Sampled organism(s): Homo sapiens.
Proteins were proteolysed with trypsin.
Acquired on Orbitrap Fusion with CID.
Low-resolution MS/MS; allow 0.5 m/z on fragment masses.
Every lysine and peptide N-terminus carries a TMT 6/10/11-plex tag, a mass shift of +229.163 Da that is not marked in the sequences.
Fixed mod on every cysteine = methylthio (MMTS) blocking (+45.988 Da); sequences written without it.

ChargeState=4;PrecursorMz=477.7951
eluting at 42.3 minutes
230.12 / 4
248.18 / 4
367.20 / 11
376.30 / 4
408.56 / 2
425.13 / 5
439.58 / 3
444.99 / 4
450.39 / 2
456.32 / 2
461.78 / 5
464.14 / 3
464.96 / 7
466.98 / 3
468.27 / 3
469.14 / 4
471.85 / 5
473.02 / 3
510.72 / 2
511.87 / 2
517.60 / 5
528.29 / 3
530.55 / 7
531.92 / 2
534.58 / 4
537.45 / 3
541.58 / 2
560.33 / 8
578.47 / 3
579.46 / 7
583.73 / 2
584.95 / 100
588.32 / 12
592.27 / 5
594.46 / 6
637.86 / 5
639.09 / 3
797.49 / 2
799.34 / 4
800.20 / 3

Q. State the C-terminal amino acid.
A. Lysine (K).

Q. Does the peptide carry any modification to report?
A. No, none to report.

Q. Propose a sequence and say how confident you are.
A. CIKPNDKK [firm]

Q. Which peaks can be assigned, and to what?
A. y2(2+) at 367.20; y1 at 376.30; b6(2+) at 588.32

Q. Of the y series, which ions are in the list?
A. y1 and y2.